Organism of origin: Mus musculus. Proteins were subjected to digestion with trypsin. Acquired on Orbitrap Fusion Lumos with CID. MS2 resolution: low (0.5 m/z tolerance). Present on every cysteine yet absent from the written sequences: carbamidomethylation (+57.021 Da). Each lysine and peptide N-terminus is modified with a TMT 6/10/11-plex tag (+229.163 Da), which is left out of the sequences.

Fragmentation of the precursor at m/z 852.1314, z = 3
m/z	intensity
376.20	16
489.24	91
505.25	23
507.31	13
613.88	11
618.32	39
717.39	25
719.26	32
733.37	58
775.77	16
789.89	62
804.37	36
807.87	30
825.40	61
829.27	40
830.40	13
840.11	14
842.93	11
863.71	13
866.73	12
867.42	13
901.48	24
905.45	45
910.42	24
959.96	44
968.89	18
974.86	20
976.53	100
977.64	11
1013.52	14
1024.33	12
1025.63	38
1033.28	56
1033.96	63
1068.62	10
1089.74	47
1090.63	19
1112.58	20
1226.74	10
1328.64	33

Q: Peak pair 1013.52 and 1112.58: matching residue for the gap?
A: That is a gap of 99.06, so it matches valine (V) (residue mass 99.07).

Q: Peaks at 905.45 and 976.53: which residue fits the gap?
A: A difference of 71.08 is observed; it matches alanine (A), residue mass 71.04.

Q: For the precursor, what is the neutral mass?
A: By the relation M = (m/z − 1.00728) × 3, M is 2553.372 Da.

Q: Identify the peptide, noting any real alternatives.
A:
1. SGDPQDLAVTDHLATSVLEK: 99%

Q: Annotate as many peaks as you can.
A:
376.20	y1
489.24	b3
505.25	y2
507.31	b8(2+)
613.88	y9(2+)
618.32	y3
717.39	y4
733.37	b12(2+)
789.89	b13(2+)
804.37	y5
825.40	b14(2+)
829.27	b6
830.40	b6+i
863.71	y14(2+)
867.42	b15-17(2+) or b15-18(2+)
905.45	y6
910.42	b16-18(2+)
959.96	b17-18(2+)
968.89	b17(2+)
976.53	y7
977.64	y7+i
1013.52	b8
1025.63	b18(2+)
1033.96	y17(2+)
1089.74	y8
1090.63	y8+i
1112.58	b9
1226.74	y9
1328.64	b11